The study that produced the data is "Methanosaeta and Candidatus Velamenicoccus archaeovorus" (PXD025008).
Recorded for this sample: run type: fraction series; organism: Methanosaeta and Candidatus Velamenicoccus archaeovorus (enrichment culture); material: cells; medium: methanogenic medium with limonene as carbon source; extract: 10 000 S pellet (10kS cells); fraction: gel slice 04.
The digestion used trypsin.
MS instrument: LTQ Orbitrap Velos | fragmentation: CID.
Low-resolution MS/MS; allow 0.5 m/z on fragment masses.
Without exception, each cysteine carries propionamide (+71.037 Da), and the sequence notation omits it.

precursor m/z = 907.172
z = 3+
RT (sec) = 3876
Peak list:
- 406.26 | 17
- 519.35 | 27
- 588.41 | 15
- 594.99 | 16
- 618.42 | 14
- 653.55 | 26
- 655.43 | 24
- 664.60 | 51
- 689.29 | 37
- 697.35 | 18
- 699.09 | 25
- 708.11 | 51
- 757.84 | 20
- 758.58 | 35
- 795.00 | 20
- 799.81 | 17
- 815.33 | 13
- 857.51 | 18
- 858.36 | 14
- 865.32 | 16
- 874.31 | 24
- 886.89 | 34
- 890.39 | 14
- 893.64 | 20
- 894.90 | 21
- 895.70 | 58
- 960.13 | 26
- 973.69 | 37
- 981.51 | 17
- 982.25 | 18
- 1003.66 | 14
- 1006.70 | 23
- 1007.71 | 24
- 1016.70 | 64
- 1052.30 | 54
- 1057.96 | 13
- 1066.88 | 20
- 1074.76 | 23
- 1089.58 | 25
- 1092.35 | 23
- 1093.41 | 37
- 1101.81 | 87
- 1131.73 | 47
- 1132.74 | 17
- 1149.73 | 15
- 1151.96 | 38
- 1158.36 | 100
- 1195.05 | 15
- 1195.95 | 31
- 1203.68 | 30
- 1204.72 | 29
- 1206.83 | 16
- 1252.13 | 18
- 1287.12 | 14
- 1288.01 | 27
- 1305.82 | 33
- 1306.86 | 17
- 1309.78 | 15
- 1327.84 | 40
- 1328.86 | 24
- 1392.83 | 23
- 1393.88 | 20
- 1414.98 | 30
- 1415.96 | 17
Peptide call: IFNKFEQVSLVSPVGTGGTGLGLSIAK, 99%
Calculated mass: 2718.4956 Da
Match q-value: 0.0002
Order taken from the database: I1-V8, S9-L10, P13-V14, G17-T19, G20-L21, G22-L23, S24-K27
Annotated peaks: y6 (588.41) | b11^2 (653.55) | y15^2 (664.60) | y16-18^2 (699.09) | y16^2 (708.11) | y17^2 (757.84) | y8 (758.58) | b14^2 (795.00) | y19^2 (857.51) | b16^2 (874.31) | b17-18^2 (893.64) | y11 (973.69) | b19^2 (981.51) | b8 (1006.70) | b21^2 (1066.88) | y12 (1074.76) | y13 (1131.73) | y13+i (1132.74) | b23^2 (1151.96) | b10 (1206.83) | b11 (1305.82) | b11+i (1306.86) | y15 (1327.84) | y15+i (1328.86) | b12 (1392.83) | b12+i (1393.88) | y16 (1414.98) | y16+i (1415.96)